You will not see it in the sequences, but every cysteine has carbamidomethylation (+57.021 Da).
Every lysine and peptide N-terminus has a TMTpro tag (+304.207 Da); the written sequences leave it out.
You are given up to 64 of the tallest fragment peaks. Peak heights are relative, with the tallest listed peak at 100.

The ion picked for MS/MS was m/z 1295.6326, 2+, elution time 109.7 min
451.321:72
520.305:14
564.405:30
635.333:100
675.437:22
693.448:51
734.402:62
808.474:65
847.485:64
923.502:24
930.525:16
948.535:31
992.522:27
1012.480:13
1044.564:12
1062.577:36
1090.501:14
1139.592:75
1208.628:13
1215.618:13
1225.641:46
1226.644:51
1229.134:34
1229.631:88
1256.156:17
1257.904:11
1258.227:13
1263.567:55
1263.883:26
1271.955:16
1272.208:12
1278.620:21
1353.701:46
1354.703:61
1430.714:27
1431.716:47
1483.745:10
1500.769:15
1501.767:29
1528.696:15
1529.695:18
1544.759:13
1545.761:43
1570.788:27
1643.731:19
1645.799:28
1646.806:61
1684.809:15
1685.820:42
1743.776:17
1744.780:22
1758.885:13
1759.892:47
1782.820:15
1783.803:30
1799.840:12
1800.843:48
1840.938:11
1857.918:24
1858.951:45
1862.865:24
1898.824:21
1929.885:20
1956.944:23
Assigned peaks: 451.321 y1 | 520.305 b2 | 564.405 y2 | 635.333 b3 | 675.437 y3-H2O | 693.448 y3 | 734.402 b4 | 808.474 y4 | 847.485 b5 | 923.502 y5 | 930.525 b6-H2O | 948.535 b6 | 992.522 y6-H3PO4 | 1044.564 b7-H2O | 1062.577 b7 | 1090.501 y6 | 1139.592 y7-H3PO4 | 1225.641 b8 | 1226.644 b8 iso1 | 1353.701 b9 | 1354.703 b9 iso1 | 1430.714 y9-H3PO4 | 1483.745 b10-NH3 | 1500.769 b10 | 1528.696 y9 | 1529.695 y9 iso1 | 1544.759 y10-H3PO4 | 1645.799 y11-H3PO4 | 1684.809 b12-H3PO4 | 1743.776 y11 | 1744.780 y11 iso1 | 1758.885 y12-H3PO4 | 1799.840 b13-H3PO4
Best candidate: TNDVLTNYQFS[+79.9663]DDEIK (0.99)
Calculated monoisotopic mass: 2589.2497 Da | Error: +0.4 ppm | Intensity explained: 55% | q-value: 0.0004 | Species: Plasmodium falciparum

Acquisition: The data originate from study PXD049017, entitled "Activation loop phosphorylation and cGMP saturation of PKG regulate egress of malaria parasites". Sampled organism(s): Plasmodium falciparum 3D7. Conditions of this sample: strain: 3D7; material: schizonts; treatment: compound 2 for 2 h then washout for 15 min; extract: phosphopeptides (SMOAC TiO2 and Fe-NTA), high pH reversed-phase fraction; tmt mix: PKG-GFP control, pkg T695A and pkg T695E lines (rapamycin treated), 3 biological x 2 technical replicates; fraction: 4. The peptides result from digestion with trypsin. Which instrument and fragmentation? Orbitrap Eclipse and CID.